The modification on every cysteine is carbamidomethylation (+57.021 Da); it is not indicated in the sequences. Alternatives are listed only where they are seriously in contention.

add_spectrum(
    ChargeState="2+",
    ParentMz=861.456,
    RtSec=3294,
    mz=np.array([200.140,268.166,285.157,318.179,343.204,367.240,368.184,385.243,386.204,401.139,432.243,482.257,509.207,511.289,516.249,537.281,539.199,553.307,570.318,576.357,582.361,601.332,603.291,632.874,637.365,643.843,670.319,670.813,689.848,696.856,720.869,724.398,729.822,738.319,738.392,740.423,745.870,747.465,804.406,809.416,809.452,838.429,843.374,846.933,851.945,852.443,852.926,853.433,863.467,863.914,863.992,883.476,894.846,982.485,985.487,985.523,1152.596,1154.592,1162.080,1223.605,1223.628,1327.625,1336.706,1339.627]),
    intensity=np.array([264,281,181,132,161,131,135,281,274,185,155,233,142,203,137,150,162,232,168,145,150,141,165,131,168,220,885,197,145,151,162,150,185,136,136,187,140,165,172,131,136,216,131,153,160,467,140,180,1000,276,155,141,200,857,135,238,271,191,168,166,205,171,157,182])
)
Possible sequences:
1) NLGTIAK[Acetyl]SGTSEFLNK	0.40
Peaks accounted for: 200.140 = a2, 285.157 = b3, 385.243 = int. LGTI, 386.204 = b4, 482.257 = b5-NH3, 553.307 = b6-NH3, 570.318 = b6, 740.423 = b7, 809.452 = b8-H2O, 838.429 = y7, 852.443 = parent-H2O(2+), 982.485 = y9, 985.523 = b10, 1152.596 = y10, 1223.628 = y11, 1336.706 = y12

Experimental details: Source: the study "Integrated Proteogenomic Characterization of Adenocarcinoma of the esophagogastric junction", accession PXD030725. Sample from Homo sapiens. The sample: material: esophagogastric junction tissue. Protease used: trypsin. The spectra were recorded on autoflex.